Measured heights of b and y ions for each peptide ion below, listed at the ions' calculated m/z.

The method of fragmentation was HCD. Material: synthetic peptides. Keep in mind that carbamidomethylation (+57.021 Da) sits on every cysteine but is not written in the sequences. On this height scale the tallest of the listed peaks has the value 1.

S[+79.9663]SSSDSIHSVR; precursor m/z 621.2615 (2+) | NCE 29
175.119 0.27 = y1
255.038 0.07 = b2
274.187 0.11 = y2
342.070 0.03 = b3
349.701 0.09 = y6^2
361.219 0.66 = y3
450.730 0.24 = y8^2
494.246 0.46 = y9^2
498.278 1.00 = y4
537.762 0.32 = y10^2
611.362 0.25 = y5
698.394 0.58 = y6
813.421 0.42 = y7
881.304 0.10 = b8
900.453 0.83 = y8
987.485 0.20 = y9

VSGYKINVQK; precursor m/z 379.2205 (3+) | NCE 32
147.113 0.79 = y1
187.108 0.27 = b2
275.171 0.40 = y2
365.235 0.36 = y6^2
374.240 0.26 = y3
446.766 0.17 = y7^2
475.277 0.24 = y8^2
488.283 0.54 = y4
518.793 0.57 = y9^2
601.367 1.00 = y5
648.372 0.03 = b6
729.462 0.67 = y6
762.414 0.45 = b7
892.525 0.12 = y7

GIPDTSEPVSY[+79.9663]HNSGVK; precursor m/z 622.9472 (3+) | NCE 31
147.113 0.12 = y1
171.113 0.12 = b2
246.181 0.02 = y2
303.203 0.04 = y3
321.172 0.04 = y6^2
390.235 0.05 = y4
442.687 0.04 = y7^2
486.203 0.18 = y8^2
504.278 0.09 = y5
535.737 0.04 = y9^2
584.263 1.00 = y10^2
641.337 0.11 = y6
648.785 0.05 = y11^2
692.301 0.16 = y12^2
742.825 0.52 = y13^2
800.338 0.46 = y14^2
848.864 0.37 = y15^2
884.366 0.09 = y7
971.398 0.39 = y8
1070.467 0.05 = y9
1167.519 0.50 = y10
1383.594 0.02 = y12

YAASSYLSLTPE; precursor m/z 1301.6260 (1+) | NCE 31
235.108 0.44 = b2
245.113 1.00 = y2
306.145 0.30 = b3
393.177 0.53 = b4
480.209 0.46 = b5
643.272 0.51 = b6
756.356 0.34 = b7
843.388 0.25 = b8
956.472 0.13 = b9
1057.520 0.26 = b10

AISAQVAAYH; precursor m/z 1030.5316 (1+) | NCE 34
156.077 1.00 = y1
185.128 0.16 = b2
272.160 0.19 = b3
319.140 0.50 = y2
343.198 0.17 = b4
390.177 0.32 = y3
461.214 0.41 = y4
471.256 0.24 = b5
560.283 0.13 = y5
570.325 0.17 = b6
641.362 0.13 = b7
688.341 0.04 = y6
712.399 0.07 = b8
759.378 0.03 = y7
846.410 0.03 = y8
875.462 0.02 = b9

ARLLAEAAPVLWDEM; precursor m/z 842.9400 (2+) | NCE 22
150.058 0.05 = y1
228.146 0.02 = b2
279.101 0.15 = y2
394.128 0.24 = y3
447.264 0.04 = b9^2
454.314 0.07 = b4
496.798 0.09 = b10^2
525.351 0.08 = b5
553.340 0.21 = b11^2
580.207 0.40 = y4
646.380 0.31 = b12^2
654.393 0.11 = b6
693.291 0.29 = y5
703.893 0.24 = b13^2
725.430 0.21 = b7
768.414 0.50 = b14^2
796.468 1.00 = b8
889.412 0.62 = y7
893.520 0.02 = b9
960.450 0.13 = y8
992.589 0.55 = b10
1031.487 0.04 = y9
1105.673 0.78 = b11
1160.529 0.03 = y10
1231.566 0.02 = y11
1291.752 0.28 = b12
1406.779 0.16 = b13
1535.822 0.01 = b14

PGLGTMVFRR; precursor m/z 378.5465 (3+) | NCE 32
155.081 0.20 = b2
175.119 0.42 = y1
268.166 0.01 = b3
289.182 0.02 = y4^2
354.702 0.04 = y5^2
405.226 0.06 = y6^2
433.737 0.28 = y7^2
478.288 0.06 = y3
490.279 0.21 = y8^2
518.790 1.00 = y9^2
577.357 0.04 = y4
708.397 0.04 = y5
809.445 0.01 = y6
866.466 0.05 = y7

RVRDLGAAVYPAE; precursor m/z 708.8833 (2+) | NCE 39
148.060 0.10 = y1
219.098 0.32 = y2
256.177 0.03 = b2
316.150 0.88 = y3
349.209 0.04 = b6^2
384.727 0.24 = b7^2
412.278 0.06 = b3
420.246 1.00 = b8^2
469.780 0.58 = b9^2
479.214 0.18 = y4
527.305 0.09 = b4
551.312 0.29 = b10^2
599.838 0.14 = b11^2
635.357 0.06 = b12^2
697.410 0.02 = b6
768.448 0.05 = b7
839.485 0.20 = b8
938.553 0.17 = b9
1101.616 0.10 = b10

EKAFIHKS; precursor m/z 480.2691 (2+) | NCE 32
106.050 0.13 = y1
234.145 0.70 = y2
258.145 0.08 = b2
329.182 0.17 = b3
371.204 0.86 = y3
415.748 0.21 = y7^2
427.748 0.28 = b7^2
484.288 0.27 = y4
631.356 0.40 = y5
702.393 1.00 = y6
726.393 0.13 = b6

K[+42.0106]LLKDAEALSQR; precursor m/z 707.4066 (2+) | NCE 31
175.119 0.10 = y1
284.197 0.61 = b2
303.178 0.03 = y2
390.210 0.13 = y3
397.281 0.28 = b3
503.294 0.07 = y4
509.270 0.18 = y9^2
525.376 0.01 = b4
565.812 0.27 = y10^2
574.331 0.23 = y5
622.354 0.14 = y11^2
640.403 0.14 = b5
703.373 0.16 = y6
711.440 0.05 = b6
774.410 0.46 = y7
840.483 0.05 = b7
889.437 1.00 = y8
911.520 0.05 = b8
1017.532 0.75 = y9
1024.604 0.05 = b9
1111.636 0.01 = b10
1130.616 0.73 = y10
1239.694 0.02 = b11
1243.700 0.10 = y11

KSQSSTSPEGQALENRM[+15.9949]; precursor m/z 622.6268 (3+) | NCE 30
166.053 0.10 = y1
216.134 0.02 = b2
322.154 0.07 = y2
339.666 0.19 = y5^2
344.193 0.05 = b3
353.672 0.02 = b7^2
375.184 0.06 = y6^2
402.198 0.06 = b8^2
431.225 0.06 = b4
436.197 0.41 = y3
439.213 0.03 = y7^2
466.720 0.12 = b9^2
467.724 0.04 = y8^2
495.230 0.12 = b10^2
518.257 0.05 = b5
532.245 0.01 = y9^2
559.260 0.23 = b11^2
565.240 1.00 = y4
580.772 0.32 = y10^2
594.778 0.37 = b12^2
619.305 0.13 = b6
624.288 0.03 = y11^2
651.320 0.02 = b13^2
678.324 0.91 = y5
706.337 0.69 = b7
718.328 0.01 = y13^2
749.361 0.69 = y6
803.389 0.01 = b8
850.914 0.05 = b16^2
877.420 0.08 = y7
932.432 0.28 = b9
934.441 0.17 = y8
989.453 0.12 = b10
1063.484 0.04 = y9
1117.512 0.08 = b11
1160.536 0.01 = y10
1188.549 0.08 = b12